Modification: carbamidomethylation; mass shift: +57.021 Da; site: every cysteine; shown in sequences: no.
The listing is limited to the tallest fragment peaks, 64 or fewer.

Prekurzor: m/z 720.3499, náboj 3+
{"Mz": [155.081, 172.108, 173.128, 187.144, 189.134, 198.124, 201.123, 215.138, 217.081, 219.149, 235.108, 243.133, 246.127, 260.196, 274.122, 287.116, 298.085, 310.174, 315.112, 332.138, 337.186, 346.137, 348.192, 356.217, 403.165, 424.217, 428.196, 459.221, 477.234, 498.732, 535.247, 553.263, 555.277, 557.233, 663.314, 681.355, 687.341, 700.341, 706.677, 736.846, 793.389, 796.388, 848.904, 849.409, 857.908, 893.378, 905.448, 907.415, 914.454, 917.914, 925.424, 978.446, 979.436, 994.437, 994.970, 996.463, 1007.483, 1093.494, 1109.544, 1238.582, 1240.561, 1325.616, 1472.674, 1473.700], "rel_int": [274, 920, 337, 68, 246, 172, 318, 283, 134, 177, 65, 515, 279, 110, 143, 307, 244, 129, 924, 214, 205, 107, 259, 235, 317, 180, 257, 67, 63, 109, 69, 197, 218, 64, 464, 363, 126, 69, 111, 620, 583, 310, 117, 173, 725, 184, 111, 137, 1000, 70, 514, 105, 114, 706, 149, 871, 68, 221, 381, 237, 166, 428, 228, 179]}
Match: [+43.0058]-KCLELFSELAEDKENYK
Confidence in the match: 99%
Other candidates: -
Modifications: carbamylation on the N-terminus; Molecular formula: C94H147N23O33S; Theoretical neutral mass: 2158.0252 Da; Error: +1.2 ppm; Share of listed intensity explained: 74%; Bond coverage: 15 of 16; Protein match: Heat shock protein HSP 90-beta (HSP90AB1, P08238); Protein positions: 411-427; Organism: Homo sapiens; Observed mass: 2158.028 Da; Residues the ladder does not order: Y16-K17
Peaks accounted for:
  172.108 b1
  215.138 internal-LE-CO
  217.081 internal-SE
  235.108 internal-FS
  243.133 internal-LE
  246.127 internal-CL-CO
  274.122 internal-CL
  310.174 y2
  315.112 b2-NH3
  332.138 b2
  348.192 internal-LFS
  356.217 internal-LEL
  403.165 internal-CLE
  424.217 y3
  428.196 b3-NH3
  477.234 internal-ELFS
  498.732 y8++
  535.247 y4-H2O
  553.263 y4
  555.277 y9++
  557.233 b4-NH3
  663.314 y11++
  681.355 y5
  687.341 b5
  736.846 y12++
  793.389 y13++
  796.388 y6
  848.904 y14-H2O++
  849.409 y14-H2O++ isotope
  857.908 y14++
  905.448 y15-H2O++
  907.415 y7-H2O
  914.454 y15++
  925.424 y7
  978.446 y8-H2O
  979.436 y8-NH3
  996.463 y8
  1109.544 y9
  1238.582 y10
  1325.616 y11
  1472.674 y12

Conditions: Sample origin: Homo sapiens. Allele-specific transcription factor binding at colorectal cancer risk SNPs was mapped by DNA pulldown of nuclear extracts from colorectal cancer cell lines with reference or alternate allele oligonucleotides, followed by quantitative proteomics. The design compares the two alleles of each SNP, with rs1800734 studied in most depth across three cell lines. Conditions of this sample: strain: LoVo. For digestion, trypsin was used. Fragmentation was carried out by HCD.